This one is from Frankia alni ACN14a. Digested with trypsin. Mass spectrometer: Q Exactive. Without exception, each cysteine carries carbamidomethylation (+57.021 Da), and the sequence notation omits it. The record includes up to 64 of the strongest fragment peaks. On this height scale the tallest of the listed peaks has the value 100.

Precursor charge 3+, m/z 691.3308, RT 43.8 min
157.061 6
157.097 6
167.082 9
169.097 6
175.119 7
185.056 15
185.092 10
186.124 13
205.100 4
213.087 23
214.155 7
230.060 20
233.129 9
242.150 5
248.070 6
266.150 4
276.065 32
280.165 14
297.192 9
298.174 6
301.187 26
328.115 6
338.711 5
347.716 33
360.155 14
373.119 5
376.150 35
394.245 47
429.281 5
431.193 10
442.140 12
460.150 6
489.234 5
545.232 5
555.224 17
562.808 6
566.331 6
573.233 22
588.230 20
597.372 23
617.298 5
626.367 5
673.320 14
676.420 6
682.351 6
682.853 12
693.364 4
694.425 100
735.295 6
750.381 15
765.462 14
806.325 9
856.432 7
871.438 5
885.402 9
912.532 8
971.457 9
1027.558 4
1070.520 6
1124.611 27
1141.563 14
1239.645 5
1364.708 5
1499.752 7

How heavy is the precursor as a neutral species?
2070.971 Da; that is (m/z − 1.00728) times 3.

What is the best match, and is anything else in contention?
CDPSLPYDPDFAPPAKPGK
Match probability: 99%

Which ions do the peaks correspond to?
694.425 y7+, 394.245 int(PPAK), 376.150 int(PYD), 347.716 y7++, 276.065 b2+, 1124.611 y11+, 301.187 y3+, 597.372 y6+, 213.087 int(DP), 573.233 b5+, 588.230 int(PYDPD), 555.224 b5-H2O+, 750.381 y14++, 280.165 int(PSL-H2O), 765.462 y8+, 673.320 int(PSLPYD), 360.155 int(PDF), 186.124 y2-H2O+, 442.140 b4-H2O+, 185.092 int(PS), 431.193 int(PDFA), 167.082 int(PS-H2O), 297.192 int(PAK), 912.532 y9+, 1499.752 y14+, 562.808 y11++, 169.097 int(AP), 460.150 b4+, 298.174 int(PSL), 157.097 int(PS-CO), 735.295 int(PYDPDF), 328.115 int(DPD), 248.070 a2+, 373.119 b3+, 429.281 y4+, 242.150 y5-NH3++, 489.234 int(LPYD), 1239.645 y12+, 266.150 int(APP), 1027.558 y10+